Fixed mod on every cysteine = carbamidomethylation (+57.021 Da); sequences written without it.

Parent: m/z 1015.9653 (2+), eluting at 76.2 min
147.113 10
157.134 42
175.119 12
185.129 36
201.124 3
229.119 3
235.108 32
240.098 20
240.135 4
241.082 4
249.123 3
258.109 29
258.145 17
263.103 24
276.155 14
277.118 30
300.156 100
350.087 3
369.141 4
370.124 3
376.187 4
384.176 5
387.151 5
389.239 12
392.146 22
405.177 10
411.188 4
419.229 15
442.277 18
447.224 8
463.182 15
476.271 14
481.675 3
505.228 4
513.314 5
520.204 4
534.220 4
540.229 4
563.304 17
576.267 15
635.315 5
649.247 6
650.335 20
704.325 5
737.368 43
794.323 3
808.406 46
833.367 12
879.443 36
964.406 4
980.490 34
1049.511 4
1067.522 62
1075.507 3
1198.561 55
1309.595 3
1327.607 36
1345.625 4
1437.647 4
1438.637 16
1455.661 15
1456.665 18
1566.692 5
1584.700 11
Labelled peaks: 147.113 is y1 +K, 276.155 is y2 +E, 389.239 is y3 +L, 476.271 is y4 +S, 563.304 is y5 +S, 650.335 is y6 +S, 737.368 is y7 +S, 808.406 is y8 +A, 879.443 is y9 +A, 980.490 is y10 +T, 1067.522 is y11 +S, 1198.561 is y12 +M, 1327.607 is y13 +E, 1455.661 is y14 +Q, 1584.700 is y15 +E, 185.129 is b2 +AL, 300.156 is b3 +D, 447.224 is b4 +F, 576.267 is b5 +E, 704.325 is b6 +Q, 833.367 is b7 +E, 964.406 is b8 +M, 258.145 is y2-H2O, 1049.511 is y11-H2O, 1309.595 is y13-H2O, 1437.647 is y14-H2O, 1438.637 is y14-NH3, 1566.692 is y15-H2O, 157.134 is a2, 419.229 is a4, 201.124 is internal-SL, 229.119 is internal-LD, 235.108 is internal-DF-CO, 240.098 is internal-EQ-H2O, 249.123 is internal-FE-CO, 258.109 is internal-EQ, 263.103 is internal-DF, 277.118 is internal-FE, 369.141 is internal-EQE-H2O, 376.187 is internal-LDF, 387.151 is internal-EQE, 392.146 is internal-DFE, 405.177 is internal-FEQ, 505.228 is internal-LDFE, 520.204 is internal-DFEQ, 534.220 is internal-FEQE, 1456.665 is y14 isotope
ID: ALDFEQEMSTAASSSSLEK
Assignment confidence: confident
Lower-ranked matches: none found
Mods: none | Chemical formula: C84H135N21O35S | Calculated mass: 2029.9150 Da | Precursor mass error: +0.5 ppm | Bonds covered: 17 of 18 | Specificity: one end was not made by the enzyme | Order not shown by the fragments: A1-L2

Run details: The protease used was trypsin. Recorded on Q Exactive.